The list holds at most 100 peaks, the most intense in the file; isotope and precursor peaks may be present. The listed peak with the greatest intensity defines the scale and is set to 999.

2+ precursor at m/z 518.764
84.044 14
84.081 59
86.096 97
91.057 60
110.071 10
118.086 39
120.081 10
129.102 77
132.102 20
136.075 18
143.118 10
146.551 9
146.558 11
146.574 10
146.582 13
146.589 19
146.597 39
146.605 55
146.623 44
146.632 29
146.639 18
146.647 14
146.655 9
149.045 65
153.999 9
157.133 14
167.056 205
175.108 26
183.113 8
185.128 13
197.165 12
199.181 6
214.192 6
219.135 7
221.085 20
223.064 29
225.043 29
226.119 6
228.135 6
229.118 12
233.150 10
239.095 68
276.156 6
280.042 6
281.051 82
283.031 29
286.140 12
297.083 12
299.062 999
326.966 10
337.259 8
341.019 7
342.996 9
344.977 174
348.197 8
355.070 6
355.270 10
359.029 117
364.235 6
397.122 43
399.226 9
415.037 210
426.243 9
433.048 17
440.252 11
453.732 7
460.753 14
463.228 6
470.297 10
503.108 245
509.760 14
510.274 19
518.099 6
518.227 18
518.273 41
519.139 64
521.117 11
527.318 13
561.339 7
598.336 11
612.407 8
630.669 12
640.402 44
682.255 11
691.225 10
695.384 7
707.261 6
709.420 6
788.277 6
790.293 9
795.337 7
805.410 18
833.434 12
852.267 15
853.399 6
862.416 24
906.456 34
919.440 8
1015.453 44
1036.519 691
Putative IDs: {"KLLCGM(ox)EAGV": "90%"}
Modifications: oxidation on M6
Calculated mass: 1035.5093 Da
Explained intensity: 23%
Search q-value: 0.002
Protein match: Syntaphilin (SNPH, O15079)
Location: 295-304
Neutral mass: 1035.513 Da
Labelled peaks:
- y1, 118.086
- y2, 175.108
- y7, 682.255
- y8, 795.337
- b3, 355.270
- b8, 862.416
- b9, 919.440
- y3-H2O, 228.135
- b3-H2O, 337.259
- b6-CH4SO, 598.336
- a2, 214.192
- prec-H2O(2+), 509.760
- prec, 1036.519
- imm E-H2O, 84.044
- imm K-NH3, 84.081
- imm L/I, 86.096

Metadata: The sample derives from Homo sapiens. Conditions of this sample: run type: fraction series; strain: SK-N-MC expressing HLA-A*02:01; material: cells; health: Ewing sarcoma; treatment: untreated; extract: HLA class I peptides (bb7.2 immunoprecipitation); fraction: 8. There was no protease digestion in this experiment. The spectra were recorded on Orbitrap Fusion.